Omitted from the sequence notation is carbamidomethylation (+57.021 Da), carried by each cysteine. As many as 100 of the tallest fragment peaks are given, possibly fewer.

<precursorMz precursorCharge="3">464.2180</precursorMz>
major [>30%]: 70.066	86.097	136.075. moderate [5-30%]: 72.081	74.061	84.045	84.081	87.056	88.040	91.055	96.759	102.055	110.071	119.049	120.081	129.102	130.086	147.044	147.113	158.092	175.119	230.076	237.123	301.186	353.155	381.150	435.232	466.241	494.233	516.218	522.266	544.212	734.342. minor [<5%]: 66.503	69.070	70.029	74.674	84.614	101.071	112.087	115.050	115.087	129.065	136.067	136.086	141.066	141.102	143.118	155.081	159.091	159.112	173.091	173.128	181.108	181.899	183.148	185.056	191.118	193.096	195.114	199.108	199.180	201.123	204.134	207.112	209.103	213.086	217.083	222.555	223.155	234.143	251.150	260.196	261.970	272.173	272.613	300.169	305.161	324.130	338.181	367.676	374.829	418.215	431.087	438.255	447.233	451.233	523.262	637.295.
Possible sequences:
1. YGDAHIPDSPYR (confident, 99%)
Monoisotopic mass: 1389.6313 Da | Error: +0.6 ppm | Intensity explained: 57% | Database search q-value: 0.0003 | Precursor neutral mass: 1389.632 Da
Matched peaks:
70.066  imm(P)
86.097  imm(L/I)
88.040  imm(D)
110.071  imm(H)
112.087  imm(R-NH3)
136.075  imm(Y)
158.092  y_1-NH3
175.119  y_1
181.108  internal AH-CO
193.096  a_2
209.103  internal AH
213.086  internal PD
223.155  internal HI-CO
251.150  internal HI
272.613  b_5++
324.130  internal DAH
338.181  y_2
367.676  y_6++
381.150  internal GDAH
418.215  y_3-NH3
435.232  y_3
516.218  a_5
522.266  y_4
544.212  b_5
637.295  y_5
734.342  y_6

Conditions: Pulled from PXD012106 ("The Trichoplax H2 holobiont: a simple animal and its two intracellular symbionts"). Species of origin: Trichoplax sp. H2. Conditions of this sample: material: whole animals. Enzyme used for proteolysis: trypsin. Mass spectrometer Q Exactive, fragmentation HCD.